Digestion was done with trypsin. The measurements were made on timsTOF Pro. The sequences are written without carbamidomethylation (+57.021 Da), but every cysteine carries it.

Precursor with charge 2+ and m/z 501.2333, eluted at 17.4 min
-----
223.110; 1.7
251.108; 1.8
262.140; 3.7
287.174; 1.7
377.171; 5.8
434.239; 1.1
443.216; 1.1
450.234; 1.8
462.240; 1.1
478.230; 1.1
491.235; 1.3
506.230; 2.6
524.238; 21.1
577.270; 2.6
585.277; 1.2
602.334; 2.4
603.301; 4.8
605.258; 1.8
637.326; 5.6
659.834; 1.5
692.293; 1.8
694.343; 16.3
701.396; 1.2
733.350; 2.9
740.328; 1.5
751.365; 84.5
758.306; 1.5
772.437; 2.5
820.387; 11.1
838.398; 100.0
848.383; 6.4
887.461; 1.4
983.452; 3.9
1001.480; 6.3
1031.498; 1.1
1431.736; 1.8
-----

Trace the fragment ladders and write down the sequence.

The precursor m/z of 501.2333 at charge 2+ translates to a neutral mass of 1000.452 Da.

The y series is read from the C-terminus and starts from water plus a proton (19.018):
y2 262.140: +243.122 = possibly D + K, or R + S
y3 377.171: +115.031 = D
y4 524.238: +147.067 = F
y5 637.326: +113.088 = L/I
y6 694.343: +57.017 = G
y7 751.365: +57.022 = G
y8 838.398: +87.033 = S
MH+ exceeds the last y ion by 163.06, corresponding to Y

b ladder (N-terminus first), start = proton (1.007):
b? 478.230: +477.223 = an unresolved gap
b? 740.328: +262.098 = possibly D + F, or M + M
Last b ion to whole peptide (MH+, less water): 243.12 = possibly D + K, or G + W, or R + S

From these steps alone: YSGGLFD(243.122 Da). Leu and Ile weigh the same, so both are written L.

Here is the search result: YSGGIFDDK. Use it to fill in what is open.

243.122 Da is DK, whose residues add up to 243.122.
Whole peptide: calculated 1000.450 Da, measured 1000.452.

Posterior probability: 0.99
Peak assignments: 223.110 [a2], 262.140 [y2], 377.171 [y3], 450.234 [a5], 478.230 [b5], 506.230 [y4-H2O], 524.238 [y4], 637.326 [y5], 694.343 [y6], 733.350 [y7-H2O], 740.328 [b7], 751.365 [y7], 820.387 [y8-H2O], 838.398 [y8]